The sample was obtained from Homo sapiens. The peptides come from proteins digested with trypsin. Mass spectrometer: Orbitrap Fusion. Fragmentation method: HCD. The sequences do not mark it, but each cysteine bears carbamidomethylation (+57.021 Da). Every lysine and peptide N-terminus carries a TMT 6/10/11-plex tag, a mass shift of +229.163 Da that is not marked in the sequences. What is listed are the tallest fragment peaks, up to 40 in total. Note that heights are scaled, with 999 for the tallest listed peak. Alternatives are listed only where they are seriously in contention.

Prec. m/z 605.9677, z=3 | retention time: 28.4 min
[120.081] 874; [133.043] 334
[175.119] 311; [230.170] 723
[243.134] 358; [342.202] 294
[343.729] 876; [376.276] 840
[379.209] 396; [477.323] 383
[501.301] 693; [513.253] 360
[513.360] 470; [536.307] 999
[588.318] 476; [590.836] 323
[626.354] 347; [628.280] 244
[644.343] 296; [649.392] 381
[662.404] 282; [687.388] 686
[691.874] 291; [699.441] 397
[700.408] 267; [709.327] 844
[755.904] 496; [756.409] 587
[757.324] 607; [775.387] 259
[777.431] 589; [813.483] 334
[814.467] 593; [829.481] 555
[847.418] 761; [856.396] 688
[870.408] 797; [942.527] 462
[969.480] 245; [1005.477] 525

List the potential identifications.
  QETVCIFGTGDFGR, probability 99%

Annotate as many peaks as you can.
175.12: y1
379.21: y3
709.33: y7
856.40: y8
969.48: y9
588.32: b3
687.39: b4
847.42: b5
120.08: immonium F
133.04: immonium C(cam)
230.17: whole tag

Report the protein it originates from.
Metalloreductase STEAP4 (STEAP4, Q687X5), residues 19 to 32.